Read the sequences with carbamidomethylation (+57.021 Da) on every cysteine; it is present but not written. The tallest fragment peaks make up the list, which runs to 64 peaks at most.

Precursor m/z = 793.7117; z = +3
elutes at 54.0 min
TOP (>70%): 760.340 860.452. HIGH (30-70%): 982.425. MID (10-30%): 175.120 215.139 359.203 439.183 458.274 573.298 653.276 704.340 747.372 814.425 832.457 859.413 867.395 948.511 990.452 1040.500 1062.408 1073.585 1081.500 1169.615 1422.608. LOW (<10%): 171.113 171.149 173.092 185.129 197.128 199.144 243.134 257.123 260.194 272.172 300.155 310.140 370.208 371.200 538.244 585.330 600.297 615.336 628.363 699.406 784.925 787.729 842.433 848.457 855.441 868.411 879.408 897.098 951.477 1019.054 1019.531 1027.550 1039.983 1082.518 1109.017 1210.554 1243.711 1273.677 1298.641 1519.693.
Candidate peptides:
1. KGGEVEFIPPDEVDYMDVSPR | confident
Chemical formula: C105H159N25O36S; Theoretical neutral mass: 2378.1100 Da; Protein: DNA-directed RNA polymerase subunit beta (rpoB, Q0RRT0); Protein positions: 530-550; Residues whose order the peaks leave open: K1-E6, P10-D11
Peak annotations:
y1 175.12
y2 272.17
y3 359.20
y4 458.27
y5 573.30
y6 704.34
y7 867.40
y8 982.43
y9 1081.50
y10 1210.55
y12 1422.61
y13 1519.69
y13 2+ 760.34
b6 600.30
b7 747.37
b8 860.45
b12 1298.64
b8-H2O 842.43
a8 832.46
int. PPD 310.14
int. PPDE 439.18
int. PPDEVD 653.28

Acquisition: Sample origin: Frankia alni. Experimental condition: strain: ACN14a. Protein digestion was performed with trypsin. The experiment used Q Exactive HF as its mass spectrometer.